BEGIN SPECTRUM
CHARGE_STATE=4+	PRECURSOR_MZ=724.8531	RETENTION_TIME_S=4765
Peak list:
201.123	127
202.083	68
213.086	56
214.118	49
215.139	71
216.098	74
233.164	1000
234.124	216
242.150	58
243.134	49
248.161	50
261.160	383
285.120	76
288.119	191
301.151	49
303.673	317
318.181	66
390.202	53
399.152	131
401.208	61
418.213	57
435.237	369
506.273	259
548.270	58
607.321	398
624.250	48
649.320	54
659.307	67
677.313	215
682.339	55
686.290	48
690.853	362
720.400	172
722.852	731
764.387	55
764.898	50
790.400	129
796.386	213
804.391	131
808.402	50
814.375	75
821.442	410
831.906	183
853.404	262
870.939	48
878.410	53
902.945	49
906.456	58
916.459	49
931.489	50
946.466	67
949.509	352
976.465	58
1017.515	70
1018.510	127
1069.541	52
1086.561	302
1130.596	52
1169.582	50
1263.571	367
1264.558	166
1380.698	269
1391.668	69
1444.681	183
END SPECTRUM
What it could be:
* FIETGEITNSVNFPNM(ox)HQTLTAPYR [0.99]
PTMs: oxidation on M16
Chemical formula: C128H194N34O41S
Intensity explained: 72%
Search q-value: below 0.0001
From protein: D-3-phosphoglycerate dehydrogenase (IGS65_000500, A0AAX1K2S6)
Position in protein: 294-318
Observed mass: 2895.383 Da
Order taken from the database: F1-I2, T4-G5, T8-N9, P14-M16, P23-R25
Matched peaks: 202.083 [internal NS]; 214.118 [internal VN]; 215.139 [internal IT]; 216.098 [internal TN]; 233.164 [a2]; 243.134 [internal IE]; 261.160 [b2]; 288.119 [internal ETG]; 301.151 [internal NSV]; 390.202 [b3]; 418.213 [y3-NH3]; 435.237 [y3]; 506.273 [y4]; 548.270 [b5]; 607.321 [y5]; 624.250 [internal PNM(ox)HQ]; 649.320 [a6]; 659.307 [b6-H2O]; 677.313 [b6]; 690.853 [y12-CH4SO^2]; 720.400 [y6]; 722.852 [y12^2]; 764.387 [y13-CH4SO^2]; 790.400 [b7]; 796.386 [y13^2]; 821.442 [y7]; 853.404 [y14^2]; 870.939 [y15-CH4SO^2]; 902.945 [y15^2]; 931.489 [y8-H2O]; 946.466 [y16^2]; 949.509 [y8]; 1069.541 [y9-NH3]; 1086.561 [y9]; 1380.698 [y12-CH4SO]; 1444.681 [y12]

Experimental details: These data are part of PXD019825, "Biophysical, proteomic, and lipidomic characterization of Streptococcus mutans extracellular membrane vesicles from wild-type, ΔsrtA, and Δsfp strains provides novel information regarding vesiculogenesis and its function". The origin of the sample is Streptococcus mutans serotype C. Recorded for this sample: material: cytoplasmic membrane; medium: Terleckyj defined medium; genotype: wild type. Digestion was done with trypsin. The peptides were measured on Q Exactive HF.